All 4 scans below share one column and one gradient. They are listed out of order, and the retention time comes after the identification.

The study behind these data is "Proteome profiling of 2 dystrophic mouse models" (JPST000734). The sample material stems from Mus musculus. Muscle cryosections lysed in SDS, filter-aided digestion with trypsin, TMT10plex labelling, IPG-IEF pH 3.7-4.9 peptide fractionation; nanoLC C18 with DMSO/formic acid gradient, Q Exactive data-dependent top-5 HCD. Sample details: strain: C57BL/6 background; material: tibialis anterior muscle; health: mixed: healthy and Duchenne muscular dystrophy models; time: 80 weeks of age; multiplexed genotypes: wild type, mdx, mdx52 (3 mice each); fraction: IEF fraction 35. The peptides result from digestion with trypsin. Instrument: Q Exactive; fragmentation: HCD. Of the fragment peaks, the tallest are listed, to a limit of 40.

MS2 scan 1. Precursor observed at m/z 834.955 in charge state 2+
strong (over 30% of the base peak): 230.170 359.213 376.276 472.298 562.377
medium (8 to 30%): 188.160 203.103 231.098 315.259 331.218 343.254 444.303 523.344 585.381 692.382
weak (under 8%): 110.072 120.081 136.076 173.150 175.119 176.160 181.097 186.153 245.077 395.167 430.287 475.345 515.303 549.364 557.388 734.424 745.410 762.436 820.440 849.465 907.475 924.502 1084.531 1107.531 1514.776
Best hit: (tmt)-ELIC(cam)W(kyn)GDSVK(tmt) (90%)
Marked peaks: tag ion at 230.170; a1 at 331.218; b1 at 359.213; y1 at 376.276; a2 at 444.303; b2 at 472.298; y2 at 475.345; a3 at 557.388; y3 at 562.377; b3 at 585.381; y5 at 734.424; b4 at 745.410; y6-NH3 at 907.475; y6 at 924.502; y7 at 1084.531; b7 at 1107.531
RT: 47.7 min

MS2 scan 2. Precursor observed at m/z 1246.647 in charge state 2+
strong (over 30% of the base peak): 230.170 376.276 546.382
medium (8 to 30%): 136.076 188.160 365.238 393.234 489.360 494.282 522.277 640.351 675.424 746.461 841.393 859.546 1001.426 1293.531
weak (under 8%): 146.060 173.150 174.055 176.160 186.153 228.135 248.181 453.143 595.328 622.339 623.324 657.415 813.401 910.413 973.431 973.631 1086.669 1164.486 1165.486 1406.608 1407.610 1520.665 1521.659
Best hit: (tmt)-YETW(diox)C(cam)YELNLIAEGLK(tmt) (90%)
Marked peaks: Y immonium at 136.076; int LN at 228.135; tag ion at 230.170; a1 at 365.238; y1 at 376.276; b1 at 393.234; int C(cam)YE at 453.143; y2 at 489.360; a2 at 494.282; b2 at 522.277; y3 at 546.382; a3 at 595.328; b3 at 623.324; y4-H2O at 657.415; y4 at 675.424; y5 at 746.461; a4 at 813.401; b4 at 841.393; y6 at 859.546; a5 at 973.431; b5 at 1001.426; y8 at 1086.669; b6 at 1164.486; b6 isotope at 1165.486; b7 at 1293.531; b8 at 1406.608; b8 isotope at 1407.610; b9 at 1520.665; b9 isotope at 1521.659
RT: 59.3 min

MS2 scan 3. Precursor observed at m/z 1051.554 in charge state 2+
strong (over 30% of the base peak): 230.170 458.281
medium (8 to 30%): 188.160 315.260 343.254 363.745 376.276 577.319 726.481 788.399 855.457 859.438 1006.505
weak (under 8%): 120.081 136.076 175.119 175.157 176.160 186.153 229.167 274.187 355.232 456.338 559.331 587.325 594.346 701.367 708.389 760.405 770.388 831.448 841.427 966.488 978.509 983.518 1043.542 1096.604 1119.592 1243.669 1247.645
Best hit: (tmt)-LDENSAFLQFNW(diox)K(tmt) (90%)
Marked peaks: F immonium at 120.081; tag ion at 230.170; a1 at 315.260; b1 at 343.254; y1 at 376.276; b2 at 458.281; a3 at 559.331; y2-NH3 at 577.319; b3 at 587.325; y2 at 594.346; b4 at 701.367; y3 at 708.389; a5 at 760.405; b5-H2O at 770.388; b5 at 788.399; b6-H2O at 841.427; y4 at 855.457; b6 at 859.438; y5-NH3 at 966.488; a7 at 978.509; y5 at 983.518; b7 at 1006.505; y6 at 1096.604; b8 at 1119.592; y7 at 1243.669; b9 at 1247.645
RT: 56.5 min

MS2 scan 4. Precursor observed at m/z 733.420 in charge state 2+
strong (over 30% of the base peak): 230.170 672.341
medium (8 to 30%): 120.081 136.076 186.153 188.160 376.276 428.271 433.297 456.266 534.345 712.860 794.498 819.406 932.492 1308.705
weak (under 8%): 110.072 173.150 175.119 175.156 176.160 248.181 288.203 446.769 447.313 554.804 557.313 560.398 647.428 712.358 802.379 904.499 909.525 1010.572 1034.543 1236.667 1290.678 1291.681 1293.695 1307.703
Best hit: (tmt)-PETDFLTGK(tmt) (99%)
Marked peaks: F immonium at 120.081; tag ion at 230.170; y1 at 376.276; a2 at 428.271; y2 at 433.297; b2 at 456.266; y3 at 534.345; b3 at 557.313; y4 at 647.428; b4 at 672.341; y5 at 794.498; b5 at 819.406; a6 at 904.499; y6 at 909.525; b6 at 932.492; y7 at 1010.572
RT: 46.1 min